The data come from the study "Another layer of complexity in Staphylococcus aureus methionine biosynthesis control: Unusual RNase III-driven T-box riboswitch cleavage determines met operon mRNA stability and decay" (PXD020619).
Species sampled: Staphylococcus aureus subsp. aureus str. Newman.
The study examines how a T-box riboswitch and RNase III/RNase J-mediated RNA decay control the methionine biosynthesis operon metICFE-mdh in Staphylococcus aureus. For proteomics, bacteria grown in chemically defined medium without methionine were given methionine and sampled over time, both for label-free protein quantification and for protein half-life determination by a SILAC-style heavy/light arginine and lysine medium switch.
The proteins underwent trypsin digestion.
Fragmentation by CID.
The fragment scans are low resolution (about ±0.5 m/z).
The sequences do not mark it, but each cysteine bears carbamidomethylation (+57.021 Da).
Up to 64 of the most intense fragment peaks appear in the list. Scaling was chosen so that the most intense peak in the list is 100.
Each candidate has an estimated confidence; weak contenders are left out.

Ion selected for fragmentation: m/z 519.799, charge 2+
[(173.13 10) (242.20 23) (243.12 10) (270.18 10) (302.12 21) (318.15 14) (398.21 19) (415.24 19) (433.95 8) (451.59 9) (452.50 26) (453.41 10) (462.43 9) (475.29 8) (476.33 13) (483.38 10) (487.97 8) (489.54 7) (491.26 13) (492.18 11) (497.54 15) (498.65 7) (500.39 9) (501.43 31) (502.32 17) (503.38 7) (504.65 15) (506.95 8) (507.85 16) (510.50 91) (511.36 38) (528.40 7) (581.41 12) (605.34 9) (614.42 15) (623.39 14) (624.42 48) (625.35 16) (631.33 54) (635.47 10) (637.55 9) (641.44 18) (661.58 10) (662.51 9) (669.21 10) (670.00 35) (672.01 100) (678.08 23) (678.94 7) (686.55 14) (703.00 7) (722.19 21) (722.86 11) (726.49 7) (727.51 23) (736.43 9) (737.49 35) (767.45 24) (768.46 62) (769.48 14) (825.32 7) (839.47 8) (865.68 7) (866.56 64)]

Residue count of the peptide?
Length: 9 residues.

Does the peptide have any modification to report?
Yes, it is modified: a heavy SILAC label on K9.

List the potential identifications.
{"TAEILLENK(+8.01)": "98%"}

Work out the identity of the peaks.
| m/z | ion |
|---|---|
| 398.21 | y3 +ENK(+8.01) |
| 624.42 | y5 +LL |
| 737.49 | y6 +I |
| 866.56 | y7 +E |
| 433.95 | y7++ |
| 173.13 | b2 +TA |
| 302.12 | b3 +E |
| 415.24 | b4 +I |
| 528.40 | b5 +L |
| 641.44 | b6 +L |
| 623.39 | b6-H2O |
| 500.39 | a5 |
| 510.50 | p-H2O++ |
| 625.35 | y5 13C |

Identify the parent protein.
Phenylalanine--tRNA ligase beta subunit (pheT, Q9AGR3), residues 655 to 663 (other genes whose proteins hold it: 4).

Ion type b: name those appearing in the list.
b2, b3, b4, b5 and b6.

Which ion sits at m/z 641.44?
The ion b6 accounts for m/z 641.44: the first 6 residues (TAEILL), charge 1+.

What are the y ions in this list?
y3, y5, y6 and y7.